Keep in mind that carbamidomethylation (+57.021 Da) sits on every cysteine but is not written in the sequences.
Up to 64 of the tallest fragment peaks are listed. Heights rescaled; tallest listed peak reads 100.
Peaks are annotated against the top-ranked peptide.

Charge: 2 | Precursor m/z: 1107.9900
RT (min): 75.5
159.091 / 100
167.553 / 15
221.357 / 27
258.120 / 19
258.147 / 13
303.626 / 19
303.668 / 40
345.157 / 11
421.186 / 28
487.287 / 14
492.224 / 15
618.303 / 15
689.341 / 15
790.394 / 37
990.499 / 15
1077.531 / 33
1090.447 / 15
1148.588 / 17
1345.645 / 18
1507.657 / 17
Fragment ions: 618.30 y5, 689.34 y6, 790.39 y7, 990.50 y9, 1077.53 y10, 1148.59 y11, 1507.66 y14, 421.19 b3, 492.22 b4, 258.15 y2-H2O, 258.12 int. AW, 159.09 imm W
Sequences that fit: {"YAWASEEDDASSLTADNLEK": "good"}
Chemical formula: C94H139N23O39; Theoretical neutral mass: 2213.9601 Da; Precursor mass error: +2.4 ppm; Backbone bonds with an ion: 9 of 19; Protein's organism: Homo sapiens; Residues whose order the peaks leave open: Y1-W3, S5-E6, E7-D9, S12-L13, D16-K20

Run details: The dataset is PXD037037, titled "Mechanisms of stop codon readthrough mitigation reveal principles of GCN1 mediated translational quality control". The study covers Caenorhabditis elegans and Homo sapiens. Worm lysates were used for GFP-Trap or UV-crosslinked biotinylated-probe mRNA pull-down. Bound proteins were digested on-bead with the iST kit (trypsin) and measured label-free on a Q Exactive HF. The proteins had been digested by trypsin. Fragmentation by HCD; spectra measured on Q Exactive HF.